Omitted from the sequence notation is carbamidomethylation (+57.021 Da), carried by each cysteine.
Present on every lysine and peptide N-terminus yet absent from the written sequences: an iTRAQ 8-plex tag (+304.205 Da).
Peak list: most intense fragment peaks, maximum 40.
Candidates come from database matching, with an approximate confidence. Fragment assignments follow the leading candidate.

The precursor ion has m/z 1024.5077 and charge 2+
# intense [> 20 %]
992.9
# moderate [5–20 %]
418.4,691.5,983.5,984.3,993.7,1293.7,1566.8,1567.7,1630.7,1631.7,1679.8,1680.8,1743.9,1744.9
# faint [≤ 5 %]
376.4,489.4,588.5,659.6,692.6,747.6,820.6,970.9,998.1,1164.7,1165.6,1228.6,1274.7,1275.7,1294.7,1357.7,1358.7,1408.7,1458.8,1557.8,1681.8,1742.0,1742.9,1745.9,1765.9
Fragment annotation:
418.4 b1
691.5 b4
692.6 b4 iso1
820.6 b5
1228.6 y10
1357.7 y11
1358.7 y11 iso1
1458.8 b10-17
1630.7 y14
1631.7 y14 iso1
Proposed sequence: LGTDESCFNM[+15.9949]ILATR (possible, 60%); else another sequence or form (possible, 40%)

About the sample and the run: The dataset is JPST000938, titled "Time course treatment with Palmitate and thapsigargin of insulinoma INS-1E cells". Organism(s): Rattus rattus. The sample: material: INS-1E insulinoma cells; strain: INS-1E. Cleavage enzyme: trypsin. Note that the data were acquired on LTQ Orbitrap Velos with CID fragmentation. The fragment scans are low resolution (about ±0.5 m/z).